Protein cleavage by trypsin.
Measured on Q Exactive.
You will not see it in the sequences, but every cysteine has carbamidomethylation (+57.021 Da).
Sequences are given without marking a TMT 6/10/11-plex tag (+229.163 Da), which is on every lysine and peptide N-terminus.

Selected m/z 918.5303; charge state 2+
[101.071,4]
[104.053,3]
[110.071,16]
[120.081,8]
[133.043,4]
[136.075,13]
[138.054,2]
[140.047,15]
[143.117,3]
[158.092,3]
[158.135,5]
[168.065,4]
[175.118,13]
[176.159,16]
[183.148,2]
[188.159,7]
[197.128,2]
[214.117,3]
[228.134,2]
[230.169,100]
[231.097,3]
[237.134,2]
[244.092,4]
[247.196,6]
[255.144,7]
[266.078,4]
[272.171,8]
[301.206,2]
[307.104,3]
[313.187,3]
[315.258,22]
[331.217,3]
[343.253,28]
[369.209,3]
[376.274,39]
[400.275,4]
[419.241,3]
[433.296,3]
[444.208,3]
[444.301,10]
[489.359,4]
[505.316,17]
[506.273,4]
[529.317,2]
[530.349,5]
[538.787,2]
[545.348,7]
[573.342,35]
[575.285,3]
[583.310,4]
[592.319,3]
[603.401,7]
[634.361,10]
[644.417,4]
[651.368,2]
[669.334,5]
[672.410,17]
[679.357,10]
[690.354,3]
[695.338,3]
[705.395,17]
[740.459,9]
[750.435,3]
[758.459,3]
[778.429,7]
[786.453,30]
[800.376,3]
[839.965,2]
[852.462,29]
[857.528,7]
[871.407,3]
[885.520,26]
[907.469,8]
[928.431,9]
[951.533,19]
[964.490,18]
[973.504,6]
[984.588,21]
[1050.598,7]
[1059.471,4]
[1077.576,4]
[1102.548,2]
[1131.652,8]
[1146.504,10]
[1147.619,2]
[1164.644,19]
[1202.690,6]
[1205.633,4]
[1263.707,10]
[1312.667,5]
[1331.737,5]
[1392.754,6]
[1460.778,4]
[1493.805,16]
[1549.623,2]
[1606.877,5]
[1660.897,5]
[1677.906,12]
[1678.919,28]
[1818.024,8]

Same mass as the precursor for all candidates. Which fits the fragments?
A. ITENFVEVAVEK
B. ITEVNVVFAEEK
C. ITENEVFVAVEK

Select B (ITEVNVVFAEEK).

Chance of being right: 0.99
Fragment ions: 230.169 whole tag, 376.274 y1, 573.342 b3, 786.453 b5, 852.462 y5, 343.253 b1, 885.520 b6, 315.258 a1, 984.588 b7, 951.533 y6, 1164.644 y8, 672.410 b4, 705.395 y4, 505.316 y2, 1493.805 y11, 444.301 b2, 1263.707 y9, 634.361 y3, 120.081 imm. F, 1131.652 b8, 545.348 a3, 1050.598 y7, 857.528 a6, 1202.690 b9, 1392.754 y10, 1331.737 b10, 1460.778 b11, 644.417 a4, 231.097 internal TE, 313.187 internal VNV, 214.117 internal VN, 444.208 internal TEVN, 758.459 a5, 1147.619 y8-NH3